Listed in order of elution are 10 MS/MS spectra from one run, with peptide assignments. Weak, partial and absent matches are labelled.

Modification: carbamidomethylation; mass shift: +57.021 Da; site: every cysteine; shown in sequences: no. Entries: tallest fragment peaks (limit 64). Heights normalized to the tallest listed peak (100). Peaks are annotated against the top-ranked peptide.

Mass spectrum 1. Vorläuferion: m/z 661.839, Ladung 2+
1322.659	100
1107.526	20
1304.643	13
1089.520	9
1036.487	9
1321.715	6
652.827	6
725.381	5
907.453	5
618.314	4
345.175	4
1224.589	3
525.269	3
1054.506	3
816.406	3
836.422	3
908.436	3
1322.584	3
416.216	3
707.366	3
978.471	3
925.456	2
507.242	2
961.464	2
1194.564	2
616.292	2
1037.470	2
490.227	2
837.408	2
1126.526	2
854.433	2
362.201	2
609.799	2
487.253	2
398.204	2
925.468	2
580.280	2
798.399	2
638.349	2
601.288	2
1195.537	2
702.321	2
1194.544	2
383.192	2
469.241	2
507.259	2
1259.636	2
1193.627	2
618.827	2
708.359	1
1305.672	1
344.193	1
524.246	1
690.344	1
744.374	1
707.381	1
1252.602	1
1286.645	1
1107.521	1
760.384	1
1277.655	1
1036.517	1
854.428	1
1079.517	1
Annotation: y3 (362.201); y4 (525.269); y5 (638.349); y6 (725.381); y7 (836.422); y8 (907.453); y9 (1036.487); y10 (1107.526); y11^2+ (618.314); b4 (416.216); b5 (487.253); b8 (798.399); b9 (961.464); b10 (1089.520); y3-H2O (344.193); y3-NH3 (345.175); y4-H2O (507.259); y6-H2O (707.366); y6-NH3 (708.359); y11-NH3^2+ (609.799); b4-H2O (398.204); b5-H2O (469.241); b6-H2O (580.280); p-H2O^2+ (652.827); p (1322.659); internal AE(-18.01)SL (383.192)
Call: SKAEAE(-18.01)SLYQSK
Confidence: very low
Alternative assignments: SKAE(-18.01)AESLYQSK (very low); SKAEAES(-18.01)LYQSK (very low)
Too few site-determining ions to place the modification firmly.

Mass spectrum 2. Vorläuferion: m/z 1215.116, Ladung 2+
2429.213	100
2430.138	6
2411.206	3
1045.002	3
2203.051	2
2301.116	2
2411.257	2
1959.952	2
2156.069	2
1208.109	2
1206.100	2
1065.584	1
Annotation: y18 (1959.952); y19^2+ (1045.002); y20 (2203.051); b11 (1065.584); p-H2O^2+ (1206.100); p (2429.213)
Call: IINEPTAAALAYGMDKNHKDQ(+0.98)K
Confidence: very low
Alternative assignments: IINEPTAAALAYGMDKN(+0.98)HKDQK (very low)
Too few site-determining ions to place the modification firmly.

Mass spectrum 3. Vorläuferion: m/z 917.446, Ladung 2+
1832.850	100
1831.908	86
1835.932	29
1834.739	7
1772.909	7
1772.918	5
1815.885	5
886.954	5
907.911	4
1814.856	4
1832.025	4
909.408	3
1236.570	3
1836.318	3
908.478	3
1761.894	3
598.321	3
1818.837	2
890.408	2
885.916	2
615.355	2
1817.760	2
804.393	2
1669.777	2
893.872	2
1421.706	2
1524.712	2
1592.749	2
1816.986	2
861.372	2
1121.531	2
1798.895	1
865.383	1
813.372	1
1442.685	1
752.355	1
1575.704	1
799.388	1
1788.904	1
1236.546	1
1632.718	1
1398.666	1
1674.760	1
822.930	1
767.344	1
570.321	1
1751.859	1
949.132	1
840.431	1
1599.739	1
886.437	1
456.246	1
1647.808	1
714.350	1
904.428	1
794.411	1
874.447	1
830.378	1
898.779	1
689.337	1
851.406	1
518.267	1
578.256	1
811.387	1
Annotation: no assignments
Call: not identified

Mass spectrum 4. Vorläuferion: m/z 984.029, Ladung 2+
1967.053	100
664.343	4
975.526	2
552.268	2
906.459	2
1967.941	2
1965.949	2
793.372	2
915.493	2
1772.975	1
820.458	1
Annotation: y15 (1772.975); y16^2+ (915.493); b6 (664.343); b7 (793.372); b8 (906.459); p-NH3^2+ (975.526)
Call: HGVQELEIELQ(+0.98)SQLSKK
Confidence: low
Alternative assignments: HGVQELEIELQSQ(+0.98)LSKK (low)
Too few site-determining ions to place the modification firmly.

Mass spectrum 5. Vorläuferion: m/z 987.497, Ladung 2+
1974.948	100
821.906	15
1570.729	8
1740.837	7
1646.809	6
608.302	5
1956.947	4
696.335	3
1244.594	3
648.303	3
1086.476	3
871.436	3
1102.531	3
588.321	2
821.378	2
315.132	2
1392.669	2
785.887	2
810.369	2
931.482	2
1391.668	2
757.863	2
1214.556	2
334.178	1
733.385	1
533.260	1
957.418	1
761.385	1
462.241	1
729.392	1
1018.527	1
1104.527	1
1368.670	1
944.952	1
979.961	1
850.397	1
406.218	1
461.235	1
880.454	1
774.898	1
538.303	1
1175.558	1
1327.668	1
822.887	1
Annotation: y4 (588.321); y9 (1102.531); y11 (1244.594); y12 (1391.668); y12^2+ (696.335); b7 (729.392); y16-NH3 (1740.837); y12 13C (1392.669)
Call: TNLPGVFAAGDVQDHIYR selected as M+1
Confidence: low
Alternative assignments: none

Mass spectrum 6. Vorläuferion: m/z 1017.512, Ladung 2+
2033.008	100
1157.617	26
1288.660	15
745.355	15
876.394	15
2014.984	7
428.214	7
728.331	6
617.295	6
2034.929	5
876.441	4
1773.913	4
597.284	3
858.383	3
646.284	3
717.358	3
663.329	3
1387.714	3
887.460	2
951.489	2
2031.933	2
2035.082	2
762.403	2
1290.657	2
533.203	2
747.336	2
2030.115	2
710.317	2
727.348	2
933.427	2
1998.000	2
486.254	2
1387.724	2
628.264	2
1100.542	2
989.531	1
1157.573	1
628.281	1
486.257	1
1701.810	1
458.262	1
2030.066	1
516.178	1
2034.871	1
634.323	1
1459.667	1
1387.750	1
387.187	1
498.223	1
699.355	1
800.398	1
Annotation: y6 (663.329); y7 (762.403); y8 (876.441); y9 (989.531); y11 (1157.617); y12 (1288.660); y13 (1387.724); y17 (1773.913); y17^2+ (887.460); y18^2+ (951.489); b5 (533.203); b6 (646.284); b7 (745.355); b8 (876.394); b11 (1157.573); y9-H2O^2+ (486.257); b5-NH3 (516.178); b6-H2O (628.281); b7-H2O (727.348); b7-NH3 (728.331); b8-H2O (858.383); a7 (717.358); p (2033.008); internal N(+0.98)GTL (387.187)
Call: MQN(+0.98)GTLVMPAINVNDSVTK selected as M+1
Confidence: medium
Alternative assignments: none

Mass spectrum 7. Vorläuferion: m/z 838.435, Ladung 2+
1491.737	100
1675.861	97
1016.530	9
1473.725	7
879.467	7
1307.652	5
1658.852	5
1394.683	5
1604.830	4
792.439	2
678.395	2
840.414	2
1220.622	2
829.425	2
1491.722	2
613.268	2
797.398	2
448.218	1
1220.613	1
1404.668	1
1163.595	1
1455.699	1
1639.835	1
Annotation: y6 (678.395); y7 (792.439); y8 (879.467); y9 (1016.530); y10 (1163.595); y11 (1220.613); y12 (1307.652); y13 (1394.683); y14 (1491.737); y15 (1604.830); b8 (797.398); y14-H2O (1473.725); p-H2O^2+ (829.425); p (1675.861)
Call: ALPSSGFHSNGFSLVR
Confidence: high
Alternative assignments: none
Monoisotopic mass: 1674.8478 Da; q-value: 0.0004

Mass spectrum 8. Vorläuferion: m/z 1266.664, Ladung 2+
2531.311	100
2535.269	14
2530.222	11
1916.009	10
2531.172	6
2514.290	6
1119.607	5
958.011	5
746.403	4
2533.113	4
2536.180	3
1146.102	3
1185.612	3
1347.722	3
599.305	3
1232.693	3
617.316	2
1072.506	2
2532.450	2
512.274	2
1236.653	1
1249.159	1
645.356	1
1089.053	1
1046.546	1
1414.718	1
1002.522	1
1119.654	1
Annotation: y7 (645.356); y8 (746.403); y11 (1119.607); y12 (1232.693); y13 (1347.722); y18 (1916.009); y21^2+ (1089.053); b6 (617.316); b10 (1072.506); b11 (1185.612); b5-H2O (512.274); b6-H2O (599.305)
Call: IELSSSPQTEIN(+0.98)LPYITATATGPK
Confidence: fairly high
Alternative assignments: none
Monoisotopic mass: 2531.3007 Da; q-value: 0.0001

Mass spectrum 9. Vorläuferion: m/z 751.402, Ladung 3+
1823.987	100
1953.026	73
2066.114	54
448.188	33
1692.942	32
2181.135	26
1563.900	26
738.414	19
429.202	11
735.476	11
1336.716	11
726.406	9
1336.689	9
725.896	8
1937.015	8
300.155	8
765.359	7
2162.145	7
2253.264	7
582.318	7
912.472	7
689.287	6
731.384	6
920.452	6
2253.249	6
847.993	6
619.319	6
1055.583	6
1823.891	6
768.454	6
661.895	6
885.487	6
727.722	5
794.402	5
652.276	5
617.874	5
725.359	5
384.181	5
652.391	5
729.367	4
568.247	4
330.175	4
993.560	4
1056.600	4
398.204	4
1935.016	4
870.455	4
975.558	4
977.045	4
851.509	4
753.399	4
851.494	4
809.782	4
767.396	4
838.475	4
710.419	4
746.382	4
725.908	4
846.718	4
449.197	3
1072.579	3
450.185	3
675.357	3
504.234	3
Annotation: y6 (735.476); y8 (993.560); y10^2+ (617.874); y12^2+ (725.908); y13 (1563.900); y14 (1692.942); y15 (1823.987); y16 (1953.026); y17 (2066.114); y18 (2181.135); y18^3+ (727.722); b3 (300.155); b4 (429.202); b6 (689.287); y8-H2O (975.558); y11-H2O^2+ (652.391); y16-H2O (1935.016)
Call: ADLEMQ(+0.98)IESLKEELAYLKK
Confidence: fairly high
Alternative assignments: ADLEMQIESLKEELAYLKK selected as M+1 (very low)
Deamidation and a 13C precursor both add about 1 Da.
Monoisotopic mass: 2251.1658 Da; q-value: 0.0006

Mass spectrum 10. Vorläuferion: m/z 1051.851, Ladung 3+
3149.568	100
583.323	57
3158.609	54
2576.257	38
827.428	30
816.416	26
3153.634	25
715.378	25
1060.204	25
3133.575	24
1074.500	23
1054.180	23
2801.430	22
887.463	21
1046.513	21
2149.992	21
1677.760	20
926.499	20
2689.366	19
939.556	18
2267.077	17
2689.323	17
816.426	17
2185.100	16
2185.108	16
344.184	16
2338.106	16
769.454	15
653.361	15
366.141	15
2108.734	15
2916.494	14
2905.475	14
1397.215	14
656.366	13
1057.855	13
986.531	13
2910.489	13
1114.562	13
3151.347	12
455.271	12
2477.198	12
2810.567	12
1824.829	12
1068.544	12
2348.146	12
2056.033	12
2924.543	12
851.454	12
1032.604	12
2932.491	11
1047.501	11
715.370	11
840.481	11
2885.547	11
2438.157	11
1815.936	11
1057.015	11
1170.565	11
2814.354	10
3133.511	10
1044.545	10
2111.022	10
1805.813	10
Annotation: y6 (715.378); y7 (816.426); y8 (887.463); y9 (986.531); b17 (1677.760); b18 (1824.829); b22 (2267.077); b23 (2338.106); b21-H2O (2149.992)
Call: GILSMANSGPNTN(+0.98)GSQFFITEVATPWLDGK
Confidence: very low
Alternative assignments: GILSMAN(+0.98)SGPNTNGSQFFITEVATPWLDGK (very low); GILSMANSGPNTNGSQ(+0.98)FFITEVATPWLDGK (very low); GILSMANSGPN(+0.98)TNGSQFFITEVATPWLDGK (very low)
Too few site-determining ions to place the modification firmly.

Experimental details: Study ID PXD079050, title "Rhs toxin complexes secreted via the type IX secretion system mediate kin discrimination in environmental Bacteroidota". The analysed material came from Chryseobacterium nematophagum. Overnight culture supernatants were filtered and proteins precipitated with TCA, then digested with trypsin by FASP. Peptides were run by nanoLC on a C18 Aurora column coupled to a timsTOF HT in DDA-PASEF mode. The protease here was trypsin. The measurements were made on timsTOF HT.